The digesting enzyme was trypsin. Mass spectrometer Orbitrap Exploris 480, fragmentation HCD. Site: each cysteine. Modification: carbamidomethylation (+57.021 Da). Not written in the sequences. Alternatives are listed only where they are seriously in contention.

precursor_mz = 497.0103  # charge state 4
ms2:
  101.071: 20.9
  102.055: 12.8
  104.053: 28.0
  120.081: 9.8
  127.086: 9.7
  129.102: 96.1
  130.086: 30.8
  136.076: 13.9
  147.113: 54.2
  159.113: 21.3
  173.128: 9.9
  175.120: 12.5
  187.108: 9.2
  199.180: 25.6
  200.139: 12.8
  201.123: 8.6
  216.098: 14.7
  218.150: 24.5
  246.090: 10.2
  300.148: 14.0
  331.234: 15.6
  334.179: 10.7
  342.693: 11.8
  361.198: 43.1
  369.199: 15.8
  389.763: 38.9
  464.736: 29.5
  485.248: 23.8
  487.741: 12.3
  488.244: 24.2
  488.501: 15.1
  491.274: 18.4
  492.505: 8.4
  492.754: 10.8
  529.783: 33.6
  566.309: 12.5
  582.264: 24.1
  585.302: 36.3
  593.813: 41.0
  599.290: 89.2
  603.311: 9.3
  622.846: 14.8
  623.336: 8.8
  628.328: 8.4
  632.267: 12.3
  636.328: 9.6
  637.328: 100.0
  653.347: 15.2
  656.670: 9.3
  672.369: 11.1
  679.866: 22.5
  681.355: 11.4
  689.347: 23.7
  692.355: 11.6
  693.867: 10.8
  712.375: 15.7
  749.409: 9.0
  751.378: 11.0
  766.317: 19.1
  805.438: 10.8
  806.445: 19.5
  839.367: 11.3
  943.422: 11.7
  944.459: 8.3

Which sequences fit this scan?
1. QRAENLSQNIDRNDLAK, very high

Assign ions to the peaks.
[(101.071, "a1"), (102.055, "immonium E"), (129.102, "y1-H2O"), (130.086, "y1-NH3"), (147.113, "y1"), (200.139, "y2-H2O"), (201.123, "y2-NH3"), (216.098, "internal SQ"), (218.150, "y2"), (300.148, "b5++"), (331.234, "y3"), (485.248, "b4"), (492.505, "p-H2O++++"), (492.754, "p-NH3++++"), (529.783, "y9++"), (582.264, "b5-NH3"), (585.302, "y10-NH3++"), (593.813, "y10++"), (599.290, "b5"), (628.328, "y11-H2O++"), (637.328, "y11++"), (693.867, "y12++"), (712.375, "b6")]